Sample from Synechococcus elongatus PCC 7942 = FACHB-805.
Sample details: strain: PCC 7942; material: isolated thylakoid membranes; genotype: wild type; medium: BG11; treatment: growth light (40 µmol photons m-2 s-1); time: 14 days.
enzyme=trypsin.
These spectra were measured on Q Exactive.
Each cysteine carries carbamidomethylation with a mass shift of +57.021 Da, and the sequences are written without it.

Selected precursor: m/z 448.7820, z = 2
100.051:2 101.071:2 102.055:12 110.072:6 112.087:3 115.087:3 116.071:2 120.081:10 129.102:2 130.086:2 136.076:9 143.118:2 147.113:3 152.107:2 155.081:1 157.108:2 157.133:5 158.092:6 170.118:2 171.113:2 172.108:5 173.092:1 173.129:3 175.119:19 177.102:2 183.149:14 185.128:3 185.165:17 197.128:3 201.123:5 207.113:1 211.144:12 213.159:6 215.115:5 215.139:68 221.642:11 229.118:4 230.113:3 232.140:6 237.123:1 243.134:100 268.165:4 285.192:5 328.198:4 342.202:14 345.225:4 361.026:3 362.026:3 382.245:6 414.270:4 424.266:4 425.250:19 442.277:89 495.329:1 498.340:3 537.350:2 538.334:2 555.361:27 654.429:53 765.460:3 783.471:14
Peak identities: y_1 at 175.119, y_2 at 232.140, y_3 at 345.225, y_4 at 442.277, y_4++ at 221.642, y_5 at 555.361, y_6 at 654.429, y_7 at 783.471, b_2 at 243.134, b_3 at 342.202, y_1-H2O at 157.108, y_1-NH3 at 158.092, y_2-NH3 at 215.115, y_3-NH3 at 328.198, y_4-H2O at 424.266, y_4-NH3 at 425.250, y_5-NH3 at 538.334, y_7-H2O at 765.460, a_2 at 215.139, internal-LG-CO at 143.118, internal-LG at 171.113, internal-IP-CO at 183.149, internal-VI-CO at 185.165, internal-EV-CO at 201.123, internal-IP at 211.144, internal-VI at 213.159, internal-EV at 229.118, internal-PLG at 268.165, immonium E at 102.055, immonium R-NH3 at 112.087
Hits:
  LEVIPLGR (almost certain, 99%)
PTMs: none
Matched intensity: 84%
Backbone bonds with an ion: 7 of 7
From protein: 3-oxoacyl-[acyl-carrier-protein] reductase (Synpcc7942_0684, Q31QF3)
Residues: 205-212
Species: Synechococcus elongatus
Measured neutral mass: 895.549 Da
Order not fixed by the main ion series: none